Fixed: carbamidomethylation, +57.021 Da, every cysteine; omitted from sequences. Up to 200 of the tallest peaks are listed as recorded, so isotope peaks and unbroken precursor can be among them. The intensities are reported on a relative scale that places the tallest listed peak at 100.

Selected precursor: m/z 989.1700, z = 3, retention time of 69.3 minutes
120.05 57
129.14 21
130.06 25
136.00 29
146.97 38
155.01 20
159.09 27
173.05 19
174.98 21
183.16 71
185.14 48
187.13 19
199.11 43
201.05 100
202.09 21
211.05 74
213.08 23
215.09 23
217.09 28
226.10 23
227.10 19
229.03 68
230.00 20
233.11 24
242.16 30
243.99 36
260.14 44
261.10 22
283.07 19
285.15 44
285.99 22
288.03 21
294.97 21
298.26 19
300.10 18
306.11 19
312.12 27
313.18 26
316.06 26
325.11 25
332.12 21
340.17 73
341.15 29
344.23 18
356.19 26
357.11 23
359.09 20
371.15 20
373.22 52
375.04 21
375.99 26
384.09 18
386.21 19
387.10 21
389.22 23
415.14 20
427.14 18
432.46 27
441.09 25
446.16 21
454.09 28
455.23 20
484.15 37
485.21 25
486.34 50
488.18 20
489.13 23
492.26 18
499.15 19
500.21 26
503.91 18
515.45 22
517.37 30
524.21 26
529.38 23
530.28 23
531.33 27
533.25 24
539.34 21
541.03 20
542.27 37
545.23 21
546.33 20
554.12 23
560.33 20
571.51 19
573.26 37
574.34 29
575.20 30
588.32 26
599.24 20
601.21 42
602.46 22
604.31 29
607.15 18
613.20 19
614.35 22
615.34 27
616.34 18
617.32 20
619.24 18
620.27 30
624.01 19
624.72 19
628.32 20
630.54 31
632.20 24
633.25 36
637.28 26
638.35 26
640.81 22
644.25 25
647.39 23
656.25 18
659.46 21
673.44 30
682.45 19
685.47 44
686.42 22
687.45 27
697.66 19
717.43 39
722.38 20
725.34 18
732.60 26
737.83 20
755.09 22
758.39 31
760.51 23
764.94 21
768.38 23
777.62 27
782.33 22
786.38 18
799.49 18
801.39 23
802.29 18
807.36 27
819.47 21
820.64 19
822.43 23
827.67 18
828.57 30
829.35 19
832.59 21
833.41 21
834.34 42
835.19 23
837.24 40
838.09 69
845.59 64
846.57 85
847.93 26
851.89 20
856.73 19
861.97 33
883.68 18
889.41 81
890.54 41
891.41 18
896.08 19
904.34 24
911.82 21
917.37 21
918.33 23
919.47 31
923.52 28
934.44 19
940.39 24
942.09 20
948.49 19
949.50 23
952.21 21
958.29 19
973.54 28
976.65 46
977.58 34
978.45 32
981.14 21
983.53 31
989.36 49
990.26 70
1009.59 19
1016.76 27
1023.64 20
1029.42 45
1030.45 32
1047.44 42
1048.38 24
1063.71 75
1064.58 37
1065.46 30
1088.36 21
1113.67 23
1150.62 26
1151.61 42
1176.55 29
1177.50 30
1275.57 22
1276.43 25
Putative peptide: VESDNVTFHFVPLENSSSSGFAQLLIK
Estimated probability: 0.99
Modifications: none | Molecular formula: C134H205N33O43 | Explained intensity: 21% | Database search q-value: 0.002 | Taxon: Saccharomyces cerevisiae | Precursor neutral mass: 2964.488 Da
Explained peaks: 146.97 [y1], 260.14 [y2], 373.22 [y3], 486.34 [y4], 614.35 [y5], 685.47 [y6], 832.59 [y7], 889.41 [y8], 976.65 [y9], 1063.71 [y10], 1150.62 [y11], 229.03 [b2], 316.06 [b3], 545.23 [b5], 644.25 [b6], 1029.42 [b9], 1275.57 [b11], 242.16 [y2-H2O], 211.05 [b2-H2O], 201.05 [a2], 1176.55 [b10 or b22²⁺], 120.05 [imm. F], 686.42 [y6 M+1], 890.54 [y8 M+1], 977.58 [y9 M+1], 1030.45 [b9 M+1], 1064.58 [y10 M+1]

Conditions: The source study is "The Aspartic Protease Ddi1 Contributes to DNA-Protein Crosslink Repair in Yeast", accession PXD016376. The sample under study is from Saccharomyces cerevisiae. Sample details: material: chromatin fraction. Cleavage enzyme: trypsin. Fragment spectra were generated by HCD and measured on Orbitrap Fusion. Fragment tolerance: 0.5 m/z.